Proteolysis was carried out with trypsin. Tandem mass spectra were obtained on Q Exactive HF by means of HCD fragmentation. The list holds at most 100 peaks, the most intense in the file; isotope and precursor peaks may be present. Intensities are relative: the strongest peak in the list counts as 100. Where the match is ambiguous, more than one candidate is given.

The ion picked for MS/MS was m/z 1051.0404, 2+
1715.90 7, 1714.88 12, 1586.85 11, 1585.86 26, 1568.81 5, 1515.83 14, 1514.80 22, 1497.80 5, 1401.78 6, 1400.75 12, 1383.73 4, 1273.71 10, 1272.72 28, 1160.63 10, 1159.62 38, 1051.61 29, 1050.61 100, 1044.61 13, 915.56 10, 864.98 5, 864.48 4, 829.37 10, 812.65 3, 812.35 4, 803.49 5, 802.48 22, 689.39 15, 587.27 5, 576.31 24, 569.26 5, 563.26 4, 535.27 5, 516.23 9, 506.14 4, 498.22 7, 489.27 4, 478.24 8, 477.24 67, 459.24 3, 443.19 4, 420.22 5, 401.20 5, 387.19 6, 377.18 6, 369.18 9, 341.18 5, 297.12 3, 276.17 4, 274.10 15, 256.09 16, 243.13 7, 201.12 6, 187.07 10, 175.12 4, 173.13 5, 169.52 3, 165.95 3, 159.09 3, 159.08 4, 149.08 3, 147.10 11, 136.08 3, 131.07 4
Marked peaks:
* 159.08 = a_2
* 173.13 = internal-SL-CO
* 175.12 = y_1
* 187.07 = b_2
* 201.12 = internal-SL
* 243.13 = internal-LE
* 256.09 = b_3-H2O
* 274.10 = b_3
* 276.17 = y_2
* 369.18 = b_4-H2O
* 387.19 = b_4
* 401.20 = internal-ASLE
* 420.22 = y_4
* 443.19 = internal-EANQ
* 459.24 = y_5-H2O
* 477.24 = y_5
* 478.24 = y_5+i
* 498.22 = b_5-H2O
* 516.23 = b_5
* 569.26 = b_6-H2O
* 576.31 = y_6
* 587.27 = b_6
* 689.39 = y_7
* 802.48 = y_8
* 803.49 = y_8+i
* 812.35 = b_8-NH3
* 829.37 = b_8
* 915.56 = y_9
* 1044.61 = y_10
* 1159.62 = y_11
* 1160.63 = y_11+i
* 1272.72 = y_12
* 1273.71 = y_12+i
* 1383.73 = y_13-NH3
* 1400.75 = y_13
* 1497.80 = y_14-NH3
* 1514.80 = y_14
* 1568.81 = y_15-NH3
* 1585.86 = y_15
* 1714.88 = y_16
Proposed sequence: DASLEANQIDEILLVGGSTR - 0.99
Chemical formula: C88H149N25O34; Calculated mass: 2100.0699 Da; Share of listed intensity explained: 67%; Bonds covered: 17 of 19; Observed mass: 2100.066 Da